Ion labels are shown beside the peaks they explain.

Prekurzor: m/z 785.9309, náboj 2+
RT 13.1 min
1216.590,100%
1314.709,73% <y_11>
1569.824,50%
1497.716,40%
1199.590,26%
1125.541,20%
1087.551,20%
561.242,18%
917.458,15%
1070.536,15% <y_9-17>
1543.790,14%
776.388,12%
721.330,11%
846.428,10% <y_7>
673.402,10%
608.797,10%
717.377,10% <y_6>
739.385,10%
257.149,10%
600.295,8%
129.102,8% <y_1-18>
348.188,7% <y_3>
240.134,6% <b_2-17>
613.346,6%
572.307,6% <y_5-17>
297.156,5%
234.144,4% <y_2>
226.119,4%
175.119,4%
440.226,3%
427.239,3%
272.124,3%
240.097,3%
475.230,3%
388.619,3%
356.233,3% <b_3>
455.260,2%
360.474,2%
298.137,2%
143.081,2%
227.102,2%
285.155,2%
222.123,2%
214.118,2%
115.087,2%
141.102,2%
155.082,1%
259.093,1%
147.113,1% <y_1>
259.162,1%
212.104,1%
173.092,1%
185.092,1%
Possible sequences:
#1 KQVQQLEQQLNSK - 99%
Modifications: none
Formula: C66H115N21O23
Calculated mass: 1569.8475 Da
Precursor mass error: -0.1 ppm
From protein: Uncharacterized protein (CHLRE_10g434200v5, A8IAV8)
Residues: 93-105
Order taken from the database: K1-Q2, Q4-L6, Q8-L10

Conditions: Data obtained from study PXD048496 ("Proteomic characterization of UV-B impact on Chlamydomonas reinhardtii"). The sample was taken from Chlamydomonas reinhardtii. The enzyme used for digestion was trypsin. Acquired on Q Exactive HF.